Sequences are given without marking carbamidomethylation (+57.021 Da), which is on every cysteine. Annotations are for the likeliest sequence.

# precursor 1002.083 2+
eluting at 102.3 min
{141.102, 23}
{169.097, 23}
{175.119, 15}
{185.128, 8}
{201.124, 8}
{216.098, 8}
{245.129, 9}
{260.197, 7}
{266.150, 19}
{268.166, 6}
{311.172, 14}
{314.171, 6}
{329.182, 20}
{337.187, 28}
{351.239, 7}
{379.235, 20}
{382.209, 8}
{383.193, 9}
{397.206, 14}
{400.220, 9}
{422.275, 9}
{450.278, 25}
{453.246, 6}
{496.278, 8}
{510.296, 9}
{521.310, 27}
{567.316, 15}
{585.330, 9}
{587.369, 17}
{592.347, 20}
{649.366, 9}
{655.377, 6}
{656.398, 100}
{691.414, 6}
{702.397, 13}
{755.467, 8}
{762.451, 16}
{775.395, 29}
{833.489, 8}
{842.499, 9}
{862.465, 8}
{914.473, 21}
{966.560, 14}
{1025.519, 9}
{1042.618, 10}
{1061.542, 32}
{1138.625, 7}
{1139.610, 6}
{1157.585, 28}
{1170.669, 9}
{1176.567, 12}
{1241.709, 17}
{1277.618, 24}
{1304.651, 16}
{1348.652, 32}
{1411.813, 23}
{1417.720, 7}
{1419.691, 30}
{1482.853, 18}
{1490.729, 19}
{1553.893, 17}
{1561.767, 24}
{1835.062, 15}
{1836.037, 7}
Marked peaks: y2 +IK at 260.197, y6 at 656.398, y7 +V at 755.467, y8 +S at 842.499, y10 +SL at 1042.618, y11 +Q at 1170.669, y12 +A at 1241.709, y14 +GL at 1411.813, y15 +A at 1482.853, y16 +A at 1553.893, y19 +PAI at 1835.062, y20²⁺ +P at 966.560, b2 +AP at 169.097, b3 +P at 266.150, b4 +A at 337.187, b6 +IA at 521.310, b7 +A at 592.347, b8 +G at 649.366, b9 +L at 762.451, b10 +A at 833.489, a2 at 141.102, int. AI at 185.128, int. SL at 201.124, int. QS at 216.098, int. PGL at 268.166, int. QSL-H2O at 311.172, int. QSL at 329.182, int. PPAI at 379.235, int. PGLE at 397.206, int. LAQS at 400.220, int. PGLEI at 510.296
Suggested sequence: APPAIAAGLAQSLSVPGLEIK - 99%
Modified residues: none; Elemental formula: C91H155N23O27; Theoretical neutral mass: 2002.1463 Da; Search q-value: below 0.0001; Species: Myxococcus xanthus; Order taken from the database: S12-L13, P16-E19, I20-K21

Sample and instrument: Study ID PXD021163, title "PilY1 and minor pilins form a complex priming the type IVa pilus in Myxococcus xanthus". In terms of species, the sample is from Myxococcus xanthus DK 1622. Sample conditions: strain: DK1622 derivative. Proteins were cut into peptides with trypsin. These spectra were measured on Q Exactive.